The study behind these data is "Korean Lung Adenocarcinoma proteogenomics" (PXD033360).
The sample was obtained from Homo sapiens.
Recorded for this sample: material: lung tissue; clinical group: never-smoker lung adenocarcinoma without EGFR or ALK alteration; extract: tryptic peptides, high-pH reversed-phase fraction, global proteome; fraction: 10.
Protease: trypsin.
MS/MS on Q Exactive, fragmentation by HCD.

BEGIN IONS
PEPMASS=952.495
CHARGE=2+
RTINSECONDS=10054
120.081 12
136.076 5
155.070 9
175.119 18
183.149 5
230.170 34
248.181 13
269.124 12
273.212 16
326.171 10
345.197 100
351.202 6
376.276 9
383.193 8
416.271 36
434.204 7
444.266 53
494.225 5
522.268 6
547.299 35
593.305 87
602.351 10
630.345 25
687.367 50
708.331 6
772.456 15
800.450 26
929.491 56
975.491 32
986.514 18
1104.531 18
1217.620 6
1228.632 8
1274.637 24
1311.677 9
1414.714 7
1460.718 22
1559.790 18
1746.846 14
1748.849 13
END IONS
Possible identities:
- [TMT6plex]-DVWGIEGPIDAAFT[Formyl]R | 85%
Formula: C84[13C]4H131N20[15N]O26 | Intensity explained: 82% | Bonds covered: 11 of 14 | Source protein: Vitronectin (VTN, P04004) | Position in protein: 198-212 | Protein's organism: Homo sapiens | Observed mass: 1902.975 Da | Residues the ladder does not order: P8-I9, A12-T14
Interpreted peaks: 120.08 -> imm. F; 175.12 -> y1; 230.17 -> tag ion; 326.17 -> int(PID); 345.20 -> b1; 383.19 -> int(GPID); 416.27 -> a2; 434.20 -> y3-17; 444.27 -> b2; 522.27 -> y4; 593.31 -> y5; 602.35 -> a3; 630.35 -> b3; 687.37 -> b4; 708.33 -> y6; 772.46 -> a5; 800.45 -> b5; 929.49 -> b6; 975.49 -> y9; 986.51 -> b7; 1104.53 -> y10; 1217.62 -> y11; 1274.64 -> y12; 1311.68 -> b10; 1460.72 -> y13; 1559.79 -> y14